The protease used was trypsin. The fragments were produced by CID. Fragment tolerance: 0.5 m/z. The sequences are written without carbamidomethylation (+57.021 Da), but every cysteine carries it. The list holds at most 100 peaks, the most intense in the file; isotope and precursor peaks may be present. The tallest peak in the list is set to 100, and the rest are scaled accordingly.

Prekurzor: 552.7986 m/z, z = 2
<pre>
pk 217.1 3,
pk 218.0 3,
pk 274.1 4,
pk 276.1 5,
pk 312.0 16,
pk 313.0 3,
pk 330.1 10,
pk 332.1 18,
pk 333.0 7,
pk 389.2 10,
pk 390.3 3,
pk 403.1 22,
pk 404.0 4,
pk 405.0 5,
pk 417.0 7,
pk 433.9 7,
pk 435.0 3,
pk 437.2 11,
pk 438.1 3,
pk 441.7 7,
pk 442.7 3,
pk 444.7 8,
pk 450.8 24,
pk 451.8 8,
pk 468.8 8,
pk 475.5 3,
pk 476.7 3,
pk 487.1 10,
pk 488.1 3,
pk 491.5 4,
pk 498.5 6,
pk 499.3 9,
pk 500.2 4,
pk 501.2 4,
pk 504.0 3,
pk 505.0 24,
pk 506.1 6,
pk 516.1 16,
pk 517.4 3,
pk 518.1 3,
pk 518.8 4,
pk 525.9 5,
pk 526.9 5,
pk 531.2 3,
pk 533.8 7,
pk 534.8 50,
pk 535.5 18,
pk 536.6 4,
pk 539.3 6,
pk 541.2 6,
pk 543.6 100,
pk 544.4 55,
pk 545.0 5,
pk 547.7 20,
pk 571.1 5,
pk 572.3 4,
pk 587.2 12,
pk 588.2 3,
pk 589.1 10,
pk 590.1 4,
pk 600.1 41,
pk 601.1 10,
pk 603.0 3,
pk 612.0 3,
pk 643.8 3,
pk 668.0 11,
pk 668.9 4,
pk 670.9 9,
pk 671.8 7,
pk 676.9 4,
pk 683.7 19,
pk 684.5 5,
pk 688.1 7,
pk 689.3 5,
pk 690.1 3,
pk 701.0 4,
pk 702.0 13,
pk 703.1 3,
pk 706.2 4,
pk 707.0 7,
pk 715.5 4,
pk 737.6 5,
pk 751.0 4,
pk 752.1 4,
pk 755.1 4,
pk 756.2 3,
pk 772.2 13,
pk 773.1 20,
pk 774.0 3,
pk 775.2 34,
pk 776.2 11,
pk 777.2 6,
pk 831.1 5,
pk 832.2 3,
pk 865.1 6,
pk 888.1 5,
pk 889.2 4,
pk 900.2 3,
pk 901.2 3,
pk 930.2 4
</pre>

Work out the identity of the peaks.
332.1  y3+
403.1  y4+
516.1  y5+
587.2  y6+
775.2  y8+
444.7  y9++
330.1  b3+
417.0  b4+
518.1  b5+
589.1  b6+
773.1  b8+
312.0  b3-H2O+
571.1  b6-H2O+
389.2  a4+
543.6  p-H2O++
404.0  y4+ isotope
588.2  y6+ isotope
590.1  b6+ isotope
774.0  b8+ isotope
776.2  y8+ isotope

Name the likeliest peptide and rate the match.
DTISTAIANAK (99%)

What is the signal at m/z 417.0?
The signal at m/z 417.0 corresponds to b4+, namely the first 4 residues (DTIS), charge 1+.

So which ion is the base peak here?
Peak at m/z 543.6, assigned p-H2O++: the whole peptide after loss of water.

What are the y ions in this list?
y3, y4, y5, y6, y8 and y9.

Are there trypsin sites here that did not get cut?
No.